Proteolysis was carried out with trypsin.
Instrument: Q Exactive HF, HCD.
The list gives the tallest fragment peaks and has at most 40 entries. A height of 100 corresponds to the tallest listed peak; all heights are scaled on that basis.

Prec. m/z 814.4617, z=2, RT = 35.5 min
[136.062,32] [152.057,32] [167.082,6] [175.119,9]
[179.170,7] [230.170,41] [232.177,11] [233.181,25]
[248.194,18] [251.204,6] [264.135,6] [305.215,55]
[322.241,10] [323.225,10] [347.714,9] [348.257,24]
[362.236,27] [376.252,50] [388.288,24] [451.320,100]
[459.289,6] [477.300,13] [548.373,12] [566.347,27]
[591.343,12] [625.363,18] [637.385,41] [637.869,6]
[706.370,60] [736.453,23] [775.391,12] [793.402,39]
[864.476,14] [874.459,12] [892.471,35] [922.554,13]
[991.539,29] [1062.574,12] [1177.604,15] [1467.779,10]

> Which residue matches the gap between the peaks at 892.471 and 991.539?
Spacing 99.068 -> valine (V), residue mass 99.068.

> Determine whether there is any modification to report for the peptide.
Yes. To report: a TMTpro tag on the N-terminus and a TMTpro tag on K10.

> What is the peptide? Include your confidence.
[TMTpro]-ATNDSVVADK[TMTpro]
How sure: 99%
Alternatives: none

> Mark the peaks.
y1 = 451.320 | y2 = 566.347 | y3 = 637.385 | y4 = 736.453 | y6 = 922.554 | b1 = 376.252 | b2 = 477.300 | b3 = 591.343 | b4 = 706.370 | b5 = 793.402 | b6 = 892.471 | b7 = 991.539 | b8 = 1062.574 | b9 = 1177.604 | b2-H2O = 459.289 | b5-H2O = 775.391 | b6-H2O = 874.459 | a1 = 348.257 | a6 = 864.476 | whole tag = 305.215